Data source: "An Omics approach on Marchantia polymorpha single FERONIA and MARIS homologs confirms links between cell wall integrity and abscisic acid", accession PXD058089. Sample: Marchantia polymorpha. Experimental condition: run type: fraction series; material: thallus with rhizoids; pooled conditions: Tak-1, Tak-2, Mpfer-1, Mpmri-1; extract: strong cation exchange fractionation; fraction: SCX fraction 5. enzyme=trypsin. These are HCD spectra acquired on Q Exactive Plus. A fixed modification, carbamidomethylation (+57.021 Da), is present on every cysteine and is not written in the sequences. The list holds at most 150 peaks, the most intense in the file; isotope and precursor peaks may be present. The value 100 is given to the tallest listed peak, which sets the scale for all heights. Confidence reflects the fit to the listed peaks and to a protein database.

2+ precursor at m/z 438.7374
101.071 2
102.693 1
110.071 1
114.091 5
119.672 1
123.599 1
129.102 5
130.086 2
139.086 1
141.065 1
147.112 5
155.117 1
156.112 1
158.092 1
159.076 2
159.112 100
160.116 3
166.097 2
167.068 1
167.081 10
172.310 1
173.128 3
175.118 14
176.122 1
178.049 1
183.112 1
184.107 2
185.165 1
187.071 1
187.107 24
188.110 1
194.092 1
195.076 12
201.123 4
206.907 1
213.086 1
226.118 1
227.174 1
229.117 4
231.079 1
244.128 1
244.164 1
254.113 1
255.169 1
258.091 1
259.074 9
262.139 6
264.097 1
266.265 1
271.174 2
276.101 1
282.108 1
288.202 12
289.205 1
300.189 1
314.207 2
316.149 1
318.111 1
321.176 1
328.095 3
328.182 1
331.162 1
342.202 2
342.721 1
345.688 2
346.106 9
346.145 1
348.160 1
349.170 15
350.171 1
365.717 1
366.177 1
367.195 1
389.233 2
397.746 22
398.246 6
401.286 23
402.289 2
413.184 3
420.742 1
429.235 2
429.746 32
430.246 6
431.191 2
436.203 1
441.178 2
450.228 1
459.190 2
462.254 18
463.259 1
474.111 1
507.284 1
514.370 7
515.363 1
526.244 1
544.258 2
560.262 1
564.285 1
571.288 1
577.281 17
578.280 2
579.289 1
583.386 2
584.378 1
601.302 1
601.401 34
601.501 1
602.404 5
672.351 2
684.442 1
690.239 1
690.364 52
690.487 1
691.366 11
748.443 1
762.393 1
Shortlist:
* SVLDISDK - 0.99
PTMs: none | Elemental formula: C37H65N9O15 | Monoisotopic mass: 875.4600 Da | Mass error: +0.3 ppm | Explained intensity: 50% | Bond coverage: 6 of 7 | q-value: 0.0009 | Neutral mass: 875.460 Da | Residues the ladder does not order: S1-V2
Fragment assignments: 129.102 = y1-H2O | 130.086 = y1-NH3 | 147.112 = y1 | 159.112 = a2 | 160.116 = a2 13C | 173.128 = IS-CO internal | 183.112 = IS-H2O internal | 187.107 = b2 | 188.110 = b2 13C | 201.123 = IS internal | 229.117 = LD internal | 244.128 = y2-H2O | 262.139 = y2 | 300.189 = b3 | 316.149 = DIS internal | 331.162 = y3-H2O | 342.202 = LDI internal | 345.688 = y6++ | 349.170 = y3 | 350.171 = y3 13C | 429.235 = LDIS internal | 462.254 = y4 | 463.259 = y4 13C | 577.281 = y5 | 578.280 = y5 13C | 579.289 = y5 13C2 | 672.351 = y6-H2O | 690.364 = y6 | 691.366 = y6 13C